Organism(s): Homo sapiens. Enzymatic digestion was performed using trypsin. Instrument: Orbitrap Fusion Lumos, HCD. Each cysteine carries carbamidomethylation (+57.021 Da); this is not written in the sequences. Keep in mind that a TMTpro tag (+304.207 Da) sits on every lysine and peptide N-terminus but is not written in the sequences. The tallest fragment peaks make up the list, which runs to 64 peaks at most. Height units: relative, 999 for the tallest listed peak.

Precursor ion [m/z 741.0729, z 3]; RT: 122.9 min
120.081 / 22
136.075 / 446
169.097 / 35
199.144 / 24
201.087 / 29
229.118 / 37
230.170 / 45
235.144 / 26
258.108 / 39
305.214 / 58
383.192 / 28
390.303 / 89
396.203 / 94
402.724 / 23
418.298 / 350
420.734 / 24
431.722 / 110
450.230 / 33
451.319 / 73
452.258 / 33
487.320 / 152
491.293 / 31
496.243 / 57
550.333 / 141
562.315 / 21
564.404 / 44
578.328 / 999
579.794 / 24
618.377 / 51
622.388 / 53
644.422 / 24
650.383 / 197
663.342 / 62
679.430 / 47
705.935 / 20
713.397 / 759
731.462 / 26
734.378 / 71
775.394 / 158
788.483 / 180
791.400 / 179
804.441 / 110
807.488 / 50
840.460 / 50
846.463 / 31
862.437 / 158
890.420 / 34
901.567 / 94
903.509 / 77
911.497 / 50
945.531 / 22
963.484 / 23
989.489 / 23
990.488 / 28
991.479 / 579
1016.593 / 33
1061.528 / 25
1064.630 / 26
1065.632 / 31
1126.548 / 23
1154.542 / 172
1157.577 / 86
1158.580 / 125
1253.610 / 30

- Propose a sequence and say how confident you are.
  IAELGIYPAVDPLDSTSR (99%)

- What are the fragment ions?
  {"136.075": "imm. Y", "305.214": "whole tag", "383.192": "int PAVD", "390.303": "a_1", "418.298": "b_1", "450.230": "y_4", "618.377": "b_3", "731.462": "b_4", "775.394": "y_7", "788.483": "b_5", "890.420": "y_8", "901.567": "b_6", "989.489": "y_9", "990.488": "y_9 iso1", "1064.630": "b_7", "1065.632": "b_7 iso1", "1157.577": "y_11"}

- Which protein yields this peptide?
  ATP synthase F(1) complex subunit beta, mitochondrial (ATP5F1B, P06576), residues 389 to 406.

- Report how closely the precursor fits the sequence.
  By calculation the m/z is 741.0727, which means an error of +0.3 ppm.

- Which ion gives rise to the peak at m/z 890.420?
  The identity of the m/z 890.420 peak is y_8: the last 8 residues (DPLDSTSR), charge 1+.

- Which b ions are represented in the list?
  b1, b3, b4, b5, b6 and b7.